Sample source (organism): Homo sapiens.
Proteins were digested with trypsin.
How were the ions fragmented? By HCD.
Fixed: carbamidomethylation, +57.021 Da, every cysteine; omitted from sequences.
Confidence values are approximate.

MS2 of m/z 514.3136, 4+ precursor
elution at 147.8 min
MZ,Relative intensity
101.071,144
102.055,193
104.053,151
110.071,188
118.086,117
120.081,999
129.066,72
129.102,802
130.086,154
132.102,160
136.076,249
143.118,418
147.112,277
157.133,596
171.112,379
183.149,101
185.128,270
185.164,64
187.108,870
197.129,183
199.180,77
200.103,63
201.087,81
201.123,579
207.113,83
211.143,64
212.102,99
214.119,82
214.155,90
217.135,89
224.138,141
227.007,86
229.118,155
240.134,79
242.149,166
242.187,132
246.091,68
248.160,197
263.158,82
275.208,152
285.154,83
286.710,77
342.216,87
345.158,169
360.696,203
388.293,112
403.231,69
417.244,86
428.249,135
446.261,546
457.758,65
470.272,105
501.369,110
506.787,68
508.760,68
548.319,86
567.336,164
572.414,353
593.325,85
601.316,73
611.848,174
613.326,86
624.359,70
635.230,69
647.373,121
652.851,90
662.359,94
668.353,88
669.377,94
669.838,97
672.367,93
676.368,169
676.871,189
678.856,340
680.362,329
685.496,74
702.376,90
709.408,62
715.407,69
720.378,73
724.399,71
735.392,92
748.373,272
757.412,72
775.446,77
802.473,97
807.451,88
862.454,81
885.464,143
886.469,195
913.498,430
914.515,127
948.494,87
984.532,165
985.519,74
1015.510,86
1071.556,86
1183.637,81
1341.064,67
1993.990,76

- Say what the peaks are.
  y1	147.112
y2	275.208
y3	388.293
y4	501.369
y5	572.414
y5++	286.710
y6	685.496
y14+++	567.336
b2	242.149
y1-H2O	129.102
y1-NH3	130.086
b2-H2O	224.138
b7-NH3++	417.244
b9-NH3++	548.319
b10-H2O++	611.848
b11-H2O++	676.368
b11-NH3++	676.871
a1	101.071
a2	214.155
Imm-E	102.055
Imm-Y	136.076

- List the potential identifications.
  {"QLLPLERVYQEIAILKK": "99%"}

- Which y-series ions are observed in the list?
  y1, y2, y3, y4, y5, y6 and y14.

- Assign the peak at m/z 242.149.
  m/z 242.149 is assigned as b2, that is, the first 2 residues (QL), charge 1+.

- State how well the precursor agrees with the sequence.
  The error is -2.3 ppm relative to the theoretical m/z of 514.3148.

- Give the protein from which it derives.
  Calcium/calmodulin-dependent protein kinase kinase 1 (CAMKK1, Q8N5S9), residues 189 to 205.